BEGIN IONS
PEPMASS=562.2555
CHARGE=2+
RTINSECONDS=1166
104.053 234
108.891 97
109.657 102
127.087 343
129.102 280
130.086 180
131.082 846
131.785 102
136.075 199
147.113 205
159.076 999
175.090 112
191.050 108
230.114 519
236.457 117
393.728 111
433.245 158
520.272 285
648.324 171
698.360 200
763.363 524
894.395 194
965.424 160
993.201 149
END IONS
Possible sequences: {"SAAMDQSTNAK": "99%"}
Chemical formula: C43H74N14O19S
Error: -1.0 ppm
Matched intensity: 74%
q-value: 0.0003
Fragment ions: {"104.05": "Imm-M", "129.10": "y1-H2O", "130.09": "y1-NH3", "131.08": "a2", "147.11": "y1", "159.08": "b2", "230.11": "b3", "433.25": "y4", "520.27": "y5", "648.32": "y6", "763.36": "y7", "894.40": "y8", "965.42": "y9"}

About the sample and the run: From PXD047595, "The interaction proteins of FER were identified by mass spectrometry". Material from Arabidopsis thaliana was analysed. Sample conditions: genotype: FER-GFP transgenic; treatment: FER-GFP pull-down. Protease used: trypsin. For these measurements the instrument was Q Exactive Plus and fragmentation was done by HCD.